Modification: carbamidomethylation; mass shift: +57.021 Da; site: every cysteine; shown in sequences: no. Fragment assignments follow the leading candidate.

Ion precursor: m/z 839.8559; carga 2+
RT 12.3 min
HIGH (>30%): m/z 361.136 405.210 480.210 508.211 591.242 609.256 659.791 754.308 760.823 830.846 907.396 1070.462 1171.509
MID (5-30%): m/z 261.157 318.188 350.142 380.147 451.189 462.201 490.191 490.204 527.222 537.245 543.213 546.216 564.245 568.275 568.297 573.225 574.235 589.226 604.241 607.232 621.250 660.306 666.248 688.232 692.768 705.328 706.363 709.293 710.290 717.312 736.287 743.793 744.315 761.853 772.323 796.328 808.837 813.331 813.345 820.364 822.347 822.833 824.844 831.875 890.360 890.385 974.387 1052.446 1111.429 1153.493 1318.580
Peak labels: 261.157 -> y2, 405.210 -> y4, 568.275 -> y5, 705.328 -> y6, 820.364 -> y7, 907.396 -> y8, 1070.462 -> y9, 1171.509 -> y10, 1318.580 -> y11, 659.791 -> y11^2+, 717.312 -> y12^2+, 760.823 -> y13^2+, 361.136 -> b4, 508.211 -> b5, 609.256 -> b6, 772.323 -> b7, 974.387 -> b9, 1111.429 -> b10, 890.360 -> y8-NH3, 1052.446 -> y9-H2O, 527.222 -> y9-NH3^2+, 1153.493 -> y10-H2O, 490.191 -> b5-H2O, 591.242 -> b6-H2O, 754.308 -> b7-H2O, 480.210 -> a5, 830.846 -> p-H2O^2+, 451.189 -> int. SDFT
Possible peptides: {"SASDFTYSDHYSGNK": "99%"}
Calculated monoisotopic mass: 1677.6907 Da | Error: +3.9 ppm | Backbone bonds with an ion: 11 of 14 | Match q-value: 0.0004 | Protein match: Purine nucleoside permease (BOH78_0094, A0A099P6B4) | Protein positions: 324-338 | Order taken from the database: S1-A2, S12-G13, N14-K15

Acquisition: Organisms in this study: Pichia kudriavzevii and Pichia kluyveri. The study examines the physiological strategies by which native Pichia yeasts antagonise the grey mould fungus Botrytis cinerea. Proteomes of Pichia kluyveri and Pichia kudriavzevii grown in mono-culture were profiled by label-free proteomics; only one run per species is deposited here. Sample details: material: cells from culture; treatment: mono-culture. Digestion: trypsin. Run on timsTOF Pro.